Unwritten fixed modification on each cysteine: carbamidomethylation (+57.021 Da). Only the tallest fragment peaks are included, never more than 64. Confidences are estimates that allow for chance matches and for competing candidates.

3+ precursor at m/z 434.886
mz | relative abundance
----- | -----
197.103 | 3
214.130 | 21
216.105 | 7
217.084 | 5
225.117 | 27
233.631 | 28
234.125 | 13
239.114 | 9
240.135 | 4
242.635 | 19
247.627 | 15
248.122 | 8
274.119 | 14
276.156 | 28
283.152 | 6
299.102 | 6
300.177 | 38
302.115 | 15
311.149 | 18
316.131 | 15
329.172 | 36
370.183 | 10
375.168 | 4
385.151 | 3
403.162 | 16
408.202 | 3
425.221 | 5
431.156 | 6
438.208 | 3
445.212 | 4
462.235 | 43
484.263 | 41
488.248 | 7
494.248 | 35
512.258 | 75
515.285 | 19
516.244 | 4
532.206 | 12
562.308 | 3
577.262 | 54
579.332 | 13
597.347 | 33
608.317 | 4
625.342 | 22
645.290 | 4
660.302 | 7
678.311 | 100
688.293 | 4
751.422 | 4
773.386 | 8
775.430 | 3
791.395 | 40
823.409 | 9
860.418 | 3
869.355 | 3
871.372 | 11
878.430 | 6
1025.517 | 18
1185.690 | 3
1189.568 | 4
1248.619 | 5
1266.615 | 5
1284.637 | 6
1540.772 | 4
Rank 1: GRNPSLTDWEK (99%)
Modified residues: none
Molecular formula: C56H87N17O19
Theoretical neutral mass: 1301.6364 Da
Matched intensity: 72%
Bond coverage: 8 of 10
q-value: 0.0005
Protein match: Altered inheritance of mitochondria protein 6 (AIM6, Q07716)
Organism: Saccharomyces cerevisiae
Precursor neutral mass: 1301.636 Da
Residues whose order the peaks leave open: G1-R2, E10-K11
Ions assigned: 276.156 y2+ +EK; 462.235 y3+ +W; 577.262 y4+ +D; 678.311 y5+ +T; 791.395 y6+ +L; 878.430 y7+ +S; 488.248 y8++ +P; 214.130 b2+ +GR; 512.258 b5+ +NPS; 625.342 b6+ +L; 445.212 y3-NH3+; 660.302 y5-H2O+; 773.386 y6-H2O+; 860.418 y7-H2O+; 197.103 b2-NH3+; 311.149 b3-NH3+; 408.202 b4-NH3+; 494.248 b5-H2O+; 247.627 b5-H2O++; 248.122 b5-NH3++; 608.317 b6-NH3+; 823.409 b8-H2O+; 300.177 a3+; 484.263 a5+; 597.347 a6+; 217.084 TD internal; 274.119 DW-CO internal; 302.115 DW internal; 316.131 WE internal; 385.151 TDW-H2O internal; 403.162 TDW internal; 431.156 DWE internal; 516.244 LTDW internal; 532.206 TDWE internal

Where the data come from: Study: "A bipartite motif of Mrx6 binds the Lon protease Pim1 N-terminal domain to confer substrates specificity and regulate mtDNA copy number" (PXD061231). The analysed material came from Saccharomyces cerevisiae. Proteolysis was carried out with trypsin. Acquisition was done on impact II. These are deconvoluted peaks, so an ion of higher charge, the precursor included, can appear at its 1+ m/z.